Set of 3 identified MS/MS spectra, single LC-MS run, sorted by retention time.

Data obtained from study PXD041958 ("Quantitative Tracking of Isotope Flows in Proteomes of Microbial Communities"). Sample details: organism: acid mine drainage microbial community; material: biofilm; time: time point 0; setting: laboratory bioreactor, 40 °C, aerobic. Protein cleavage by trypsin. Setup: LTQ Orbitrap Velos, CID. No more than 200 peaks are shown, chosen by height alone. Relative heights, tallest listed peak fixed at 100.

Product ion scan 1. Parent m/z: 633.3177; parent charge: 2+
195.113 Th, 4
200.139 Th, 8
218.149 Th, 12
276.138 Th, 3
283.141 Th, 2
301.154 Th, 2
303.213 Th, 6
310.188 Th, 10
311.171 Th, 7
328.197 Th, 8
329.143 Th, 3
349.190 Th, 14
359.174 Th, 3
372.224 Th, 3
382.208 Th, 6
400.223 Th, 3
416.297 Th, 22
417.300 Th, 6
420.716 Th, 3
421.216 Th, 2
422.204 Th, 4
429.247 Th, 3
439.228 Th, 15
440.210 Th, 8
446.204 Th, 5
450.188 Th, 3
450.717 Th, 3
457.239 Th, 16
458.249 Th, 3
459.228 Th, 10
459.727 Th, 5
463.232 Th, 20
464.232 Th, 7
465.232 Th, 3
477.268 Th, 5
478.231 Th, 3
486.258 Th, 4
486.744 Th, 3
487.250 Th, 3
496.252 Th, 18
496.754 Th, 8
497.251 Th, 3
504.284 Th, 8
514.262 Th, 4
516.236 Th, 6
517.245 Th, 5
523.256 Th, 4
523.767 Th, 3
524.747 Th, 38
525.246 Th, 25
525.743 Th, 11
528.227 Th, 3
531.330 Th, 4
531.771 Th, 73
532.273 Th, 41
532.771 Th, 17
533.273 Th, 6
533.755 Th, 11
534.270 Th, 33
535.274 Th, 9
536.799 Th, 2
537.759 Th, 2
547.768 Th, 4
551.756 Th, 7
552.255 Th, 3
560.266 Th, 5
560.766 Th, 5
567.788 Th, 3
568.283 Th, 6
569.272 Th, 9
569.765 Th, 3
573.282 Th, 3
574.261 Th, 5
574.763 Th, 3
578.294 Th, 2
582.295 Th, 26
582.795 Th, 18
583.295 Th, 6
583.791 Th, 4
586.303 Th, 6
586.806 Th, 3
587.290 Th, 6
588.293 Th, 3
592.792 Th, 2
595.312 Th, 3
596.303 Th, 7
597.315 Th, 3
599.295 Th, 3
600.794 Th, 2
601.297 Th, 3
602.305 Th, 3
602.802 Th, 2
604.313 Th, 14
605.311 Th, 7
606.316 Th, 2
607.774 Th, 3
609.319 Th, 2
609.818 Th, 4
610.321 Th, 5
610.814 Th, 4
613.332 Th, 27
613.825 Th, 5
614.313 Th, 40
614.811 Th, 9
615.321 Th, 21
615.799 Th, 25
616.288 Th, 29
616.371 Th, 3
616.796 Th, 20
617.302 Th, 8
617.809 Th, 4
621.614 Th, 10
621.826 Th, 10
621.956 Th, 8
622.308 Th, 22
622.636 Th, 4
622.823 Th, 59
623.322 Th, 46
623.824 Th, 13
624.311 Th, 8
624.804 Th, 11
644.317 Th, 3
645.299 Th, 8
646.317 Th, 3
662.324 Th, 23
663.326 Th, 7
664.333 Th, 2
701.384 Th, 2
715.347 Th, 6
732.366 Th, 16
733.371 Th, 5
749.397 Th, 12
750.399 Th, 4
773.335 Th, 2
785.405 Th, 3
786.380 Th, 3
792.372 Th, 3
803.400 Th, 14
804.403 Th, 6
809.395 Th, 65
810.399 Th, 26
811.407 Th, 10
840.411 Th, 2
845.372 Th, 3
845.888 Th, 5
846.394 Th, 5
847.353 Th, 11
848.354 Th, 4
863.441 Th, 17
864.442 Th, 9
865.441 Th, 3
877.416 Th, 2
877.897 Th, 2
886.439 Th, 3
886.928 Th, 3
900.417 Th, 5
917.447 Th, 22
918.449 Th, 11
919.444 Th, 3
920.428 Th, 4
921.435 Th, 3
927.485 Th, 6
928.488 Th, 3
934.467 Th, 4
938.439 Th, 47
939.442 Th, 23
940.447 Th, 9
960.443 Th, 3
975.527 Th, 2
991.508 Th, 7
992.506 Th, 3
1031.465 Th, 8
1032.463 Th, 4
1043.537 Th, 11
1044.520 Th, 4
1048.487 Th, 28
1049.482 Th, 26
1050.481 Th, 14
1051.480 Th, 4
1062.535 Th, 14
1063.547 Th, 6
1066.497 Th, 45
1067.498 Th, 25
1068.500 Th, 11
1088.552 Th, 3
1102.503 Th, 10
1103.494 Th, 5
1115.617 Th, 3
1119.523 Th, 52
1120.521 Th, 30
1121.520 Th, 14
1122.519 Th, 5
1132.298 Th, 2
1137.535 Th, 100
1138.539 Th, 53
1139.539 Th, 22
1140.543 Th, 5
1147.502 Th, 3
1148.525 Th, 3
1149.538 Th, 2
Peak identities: 218.149 y2 +AK, 349.190 y3 +M, 463.232 y4 +N, 534.270 y5 +A, 662.324 y6 +Q, 809.395 y7 +F, 938.439 y8 +E, 1066.497 y9 +Q, 533.755 y9^2, 1137.535 y10 +A, 569.272 y10^2, 200.139 b2 +KA, 328.197 b3 +Q, 457.239 b4 +E, 604.313 b5 +F, 732.366 b6 +Q, 803.400 b7 +A, 917.447 b8 +N, 459.228 b8^2, 1048.487 b9 +M, 524.747 b9^2, 1119.523 b10 +A, 560.266 b10^2, 446.204 y4-NH3, 645.299 y6-NH3, 792.372 y7-NH3, 920.428 y8-H2O, 310.188 b3-H2O, 311.171 b3-NH3, 439.228 b4-H2O, 440.210 b4-NH3, 586.303 b5-H2O, 715.347 b6-NH3, 786.380 b7-NH3, 900.417 b8-NH3, 450.717 b8-NH3^2, 1031.465 b9-NH3, 516.236 b9-NH3^2, 1102.503 b10-NH3, 551.756 b10-NH3^2, 429.247 a4, 624.311 precursor-H2O^2, 624.804 precursor-NH3^2, 329.143 AQE internal, 459.727 b8^2 iso1, 464.232 y4 iso1, 465.232 y4 iso2, 525.246 b9^2 iso1, 525.743 b9^2 iso2, 535.274 y5 iso1, 552.255 b10-NH3^2 iso1, 560.766 b10^2 iso1, 605.311 b5 iso1, 606.316 b5 iso2, 663.326 y6 iso1, 664.333 y6 iso2, 733.371 b6 iso1, 804.403 b7 iso1, 810.399 y7 iso1, 811.407 y7 iso2, 918.449 b8 iso1, 921.435 y8-H2O iso1, 939.442 y8 iso1, 940.447 y8 iso2, 1032.463 b9-NH3 iso1, 1049.482 b9 iso1, 1050.481 b9 iso2, 1051.480 b9 iso3, 1067.498 y9 iso1, 1068.500 y9 iso2, 1120.521 b10 iso1, 1121.520 b10 iso2, 1122.519 b10 iso3, 1138.539 y10 iso1, 1139.539 y10 iso2, 1140.543 y10 iso3
First choice: KAQEFQANMAK
ID confidence: 0.99
Elemental formula: C54H88N16O17S

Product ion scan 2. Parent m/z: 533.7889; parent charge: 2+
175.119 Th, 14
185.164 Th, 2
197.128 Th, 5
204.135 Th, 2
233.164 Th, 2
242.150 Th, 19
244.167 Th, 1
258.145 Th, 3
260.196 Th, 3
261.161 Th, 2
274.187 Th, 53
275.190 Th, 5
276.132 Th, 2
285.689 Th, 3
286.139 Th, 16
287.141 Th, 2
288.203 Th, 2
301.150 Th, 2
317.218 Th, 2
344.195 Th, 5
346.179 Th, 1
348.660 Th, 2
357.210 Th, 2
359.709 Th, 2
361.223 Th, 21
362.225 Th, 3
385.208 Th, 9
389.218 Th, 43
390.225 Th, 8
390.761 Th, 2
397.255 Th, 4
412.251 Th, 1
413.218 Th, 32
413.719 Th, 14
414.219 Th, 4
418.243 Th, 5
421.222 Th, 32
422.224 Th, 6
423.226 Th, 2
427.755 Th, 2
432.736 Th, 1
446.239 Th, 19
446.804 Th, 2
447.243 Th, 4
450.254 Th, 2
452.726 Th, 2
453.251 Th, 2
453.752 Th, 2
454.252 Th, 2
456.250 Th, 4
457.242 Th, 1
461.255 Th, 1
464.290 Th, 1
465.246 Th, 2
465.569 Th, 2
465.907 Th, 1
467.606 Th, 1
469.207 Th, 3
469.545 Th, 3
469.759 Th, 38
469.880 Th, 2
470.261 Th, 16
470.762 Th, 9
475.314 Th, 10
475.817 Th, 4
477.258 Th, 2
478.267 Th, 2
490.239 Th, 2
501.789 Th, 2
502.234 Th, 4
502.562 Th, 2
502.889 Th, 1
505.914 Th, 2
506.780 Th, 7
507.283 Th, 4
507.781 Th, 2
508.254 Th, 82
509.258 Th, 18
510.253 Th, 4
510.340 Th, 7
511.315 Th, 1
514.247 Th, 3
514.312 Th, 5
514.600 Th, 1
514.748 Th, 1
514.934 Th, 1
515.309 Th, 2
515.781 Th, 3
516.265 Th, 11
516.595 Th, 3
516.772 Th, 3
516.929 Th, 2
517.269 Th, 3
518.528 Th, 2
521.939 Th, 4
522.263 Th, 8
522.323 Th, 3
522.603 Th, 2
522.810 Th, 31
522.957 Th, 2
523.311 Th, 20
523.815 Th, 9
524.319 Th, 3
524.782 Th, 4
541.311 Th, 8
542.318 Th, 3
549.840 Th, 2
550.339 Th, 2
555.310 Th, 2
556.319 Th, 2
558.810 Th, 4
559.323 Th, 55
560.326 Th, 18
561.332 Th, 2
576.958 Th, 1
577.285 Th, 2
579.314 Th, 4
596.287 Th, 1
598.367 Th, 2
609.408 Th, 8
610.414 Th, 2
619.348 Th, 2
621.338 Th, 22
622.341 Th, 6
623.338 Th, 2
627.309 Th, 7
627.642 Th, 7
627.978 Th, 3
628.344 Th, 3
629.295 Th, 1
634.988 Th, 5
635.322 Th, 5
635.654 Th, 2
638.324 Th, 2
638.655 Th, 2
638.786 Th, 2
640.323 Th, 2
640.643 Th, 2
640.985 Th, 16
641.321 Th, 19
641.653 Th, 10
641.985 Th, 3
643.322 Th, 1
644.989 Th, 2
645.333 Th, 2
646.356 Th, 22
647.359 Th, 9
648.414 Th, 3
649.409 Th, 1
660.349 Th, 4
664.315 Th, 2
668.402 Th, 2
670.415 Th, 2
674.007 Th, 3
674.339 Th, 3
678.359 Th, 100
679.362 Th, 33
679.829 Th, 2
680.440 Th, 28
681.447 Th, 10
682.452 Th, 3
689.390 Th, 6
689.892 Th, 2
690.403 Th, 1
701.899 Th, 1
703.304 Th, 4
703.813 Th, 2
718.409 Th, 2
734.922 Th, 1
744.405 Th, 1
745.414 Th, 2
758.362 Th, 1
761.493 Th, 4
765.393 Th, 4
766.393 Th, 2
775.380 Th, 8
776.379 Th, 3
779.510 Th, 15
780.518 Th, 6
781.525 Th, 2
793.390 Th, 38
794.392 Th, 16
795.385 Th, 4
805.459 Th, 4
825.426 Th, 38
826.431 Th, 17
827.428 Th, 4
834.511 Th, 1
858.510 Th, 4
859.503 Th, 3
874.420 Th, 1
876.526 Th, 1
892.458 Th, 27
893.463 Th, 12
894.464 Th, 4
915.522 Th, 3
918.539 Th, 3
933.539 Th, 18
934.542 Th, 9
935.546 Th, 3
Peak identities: 175.119 y1 +R, 274.187 y2 +V, 421.222 y3 +M[Oxidation], 508.254 y4 +S, 621.338 y5 +L, 678.359 y6 +G, 825.426 y7 +F, 413.218 y7^2, 469.759 y8^2 +L, 242.150 b3 +GAL, 389.218 b4 +F, 446.239 b5 +G, 559.323 b6 +L, 646.356 b7 +S, 793.390 b8 +M[Oxidation], 892.458 b9 +V, 490.239 y4-H2O, 660.349 y6-H2O, 541.311 b6-H2O, 628.344 b7-H2O, 775.380 b8-H2O, 361.223 a4, 418.243 a5, 765.393 a8, 501.789 precursor-CH4SO^2, 524.782 precursor-H2O^2, 233.164 LF-CO internal, 258.145 GLS internal, 261.161 LF internal, 275.190 y2 iso1, 362.225 a4 iso1, 390.225 b4 iso1, 413.719 y7^2 iso1, 414.219 y7^2 iso2, 422.224 y3 iso1, 423.226 y3 iso2, 447.243 b5 iso1, 470.261 y8^2 iso1, 470.762 y8^2 iso2, 509.258 y4 iso1, 542.318 b6-H2O iso1, 560.326 b6 iso1, 561.332 b6 iso2, 622.341 y5 iso1, 647.359 b7 iso1, 679.362 y6 iso1, 766.393 a8 iso1, 776.379 b8-H2O iso1, 794.392 b8 iso1, 826.431 y7 iso1, 827.428 y7 iso2, 893.463 b9 iso1, 894.464 b9 iso2
First choice: GALFGLSM[Oxidation]VR
ID confidence: 0.99
Elemental formula: C47H79N13O13S

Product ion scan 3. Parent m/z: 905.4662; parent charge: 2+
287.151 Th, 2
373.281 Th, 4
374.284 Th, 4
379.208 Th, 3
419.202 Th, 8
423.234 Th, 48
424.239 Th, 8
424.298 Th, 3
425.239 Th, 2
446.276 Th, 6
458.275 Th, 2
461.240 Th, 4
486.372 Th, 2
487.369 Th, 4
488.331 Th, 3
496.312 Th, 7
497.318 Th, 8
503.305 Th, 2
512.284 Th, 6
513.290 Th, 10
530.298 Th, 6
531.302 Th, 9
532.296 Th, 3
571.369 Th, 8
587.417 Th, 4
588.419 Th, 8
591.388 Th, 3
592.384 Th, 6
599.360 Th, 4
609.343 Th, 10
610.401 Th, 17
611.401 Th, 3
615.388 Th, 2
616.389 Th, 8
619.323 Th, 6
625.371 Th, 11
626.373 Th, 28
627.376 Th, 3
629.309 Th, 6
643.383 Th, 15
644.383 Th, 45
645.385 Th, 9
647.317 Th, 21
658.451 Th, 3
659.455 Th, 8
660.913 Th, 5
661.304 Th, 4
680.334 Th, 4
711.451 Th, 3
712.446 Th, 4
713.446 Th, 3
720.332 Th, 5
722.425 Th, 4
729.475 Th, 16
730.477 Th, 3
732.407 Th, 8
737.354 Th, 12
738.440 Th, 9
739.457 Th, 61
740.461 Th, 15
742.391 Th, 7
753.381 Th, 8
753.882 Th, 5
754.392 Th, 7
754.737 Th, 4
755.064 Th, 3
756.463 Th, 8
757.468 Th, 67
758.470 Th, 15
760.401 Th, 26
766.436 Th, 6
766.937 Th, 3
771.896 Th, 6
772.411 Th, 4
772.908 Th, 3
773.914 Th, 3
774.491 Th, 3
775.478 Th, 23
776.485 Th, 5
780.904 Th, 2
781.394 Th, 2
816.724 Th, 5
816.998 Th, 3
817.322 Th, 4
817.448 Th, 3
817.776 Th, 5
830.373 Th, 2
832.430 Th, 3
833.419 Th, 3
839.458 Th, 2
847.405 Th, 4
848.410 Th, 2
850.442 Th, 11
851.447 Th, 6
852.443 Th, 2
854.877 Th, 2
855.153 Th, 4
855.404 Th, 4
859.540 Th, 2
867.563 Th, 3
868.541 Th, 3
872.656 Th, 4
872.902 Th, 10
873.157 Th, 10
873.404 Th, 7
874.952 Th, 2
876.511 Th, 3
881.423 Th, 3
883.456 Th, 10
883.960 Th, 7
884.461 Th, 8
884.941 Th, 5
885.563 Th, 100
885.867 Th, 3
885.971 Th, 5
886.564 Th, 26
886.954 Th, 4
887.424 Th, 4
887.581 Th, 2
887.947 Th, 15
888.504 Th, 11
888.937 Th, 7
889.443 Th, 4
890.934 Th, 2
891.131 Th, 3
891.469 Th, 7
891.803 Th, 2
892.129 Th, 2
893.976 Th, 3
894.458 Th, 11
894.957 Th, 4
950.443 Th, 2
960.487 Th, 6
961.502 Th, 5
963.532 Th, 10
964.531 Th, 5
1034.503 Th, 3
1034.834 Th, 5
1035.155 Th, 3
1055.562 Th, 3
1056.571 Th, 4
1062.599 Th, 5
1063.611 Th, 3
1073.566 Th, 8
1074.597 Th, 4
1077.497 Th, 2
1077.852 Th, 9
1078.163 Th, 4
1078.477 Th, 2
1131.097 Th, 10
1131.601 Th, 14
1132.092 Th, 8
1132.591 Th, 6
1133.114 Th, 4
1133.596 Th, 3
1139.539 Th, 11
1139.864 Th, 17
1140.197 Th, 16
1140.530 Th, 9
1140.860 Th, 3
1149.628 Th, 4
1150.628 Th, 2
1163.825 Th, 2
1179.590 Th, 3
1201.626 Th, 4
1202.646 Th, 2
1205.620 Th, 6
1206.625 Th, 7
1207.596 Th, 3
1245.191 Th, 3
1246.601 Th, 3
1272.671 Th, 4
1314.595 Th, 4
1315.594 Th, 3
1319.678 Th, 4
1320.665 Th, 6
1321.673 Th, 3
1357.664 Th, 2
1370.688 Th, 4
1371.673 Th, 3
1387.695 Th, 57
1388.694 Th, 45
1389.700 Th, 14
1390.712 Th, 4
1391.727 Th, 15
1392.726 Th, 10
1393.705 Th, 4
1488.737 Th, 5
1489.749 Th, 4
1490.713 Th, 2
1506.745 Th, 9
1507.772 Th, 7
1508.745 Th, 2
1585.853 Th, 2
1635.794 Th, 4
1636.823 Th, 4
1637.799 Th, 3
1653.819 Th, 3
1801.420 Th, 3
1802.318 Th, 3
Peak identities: 423.234 y3 +TFR, 680.334 y6 +AAD, 737.354 y7 +G, 850.442 y8 +L, 963.532 y9 +I, 1062.599 y10 +V, 1149.628 y11 +S, 1320.665 y13 +GN, 1391.727 y14 +A, 1506.745 y15 +D, 419.202 b3 +FRD, 661.304 b6 +AGN, 847.405 b8 +SV, 960.487 b9 +I, 1073.566 b10 +L, 1201.626 b12 +GA, 1272.671 b13 +A, 1387.695 b14 +D, 1488.737 b15 +T, 1635.794 b16 +F, 720.332 y7-NH3, 832.430 y8-H2O, 833.419 y8-NH3, 287.151 b2-NH3, 830.373 b8-NH3, 1055.562 b10-H2O, 1370.688 b14-NH3, 424.239 y3 iso1, 425.239 y3 iso2, 848.410 b8 iso1, 851.447 y8 iso1, 852.443 y8 iso2, 964.531 y9 iso1, 1056.571 b10-H2O iso1, 1063.611 y10 iso1, 1150.628 y11 iso1, 1321.673 y13 iso1, 1388.694 b14 iso1, 1389.700 b14 iso2, 1390.712 b14 iso3, 1392.726 y14 iso1, 1489.749 b15 iso1
First choice: FRDAGNSVILGAADTFR
ID confidence: 0.99
Elemental formula: C79H124N24O25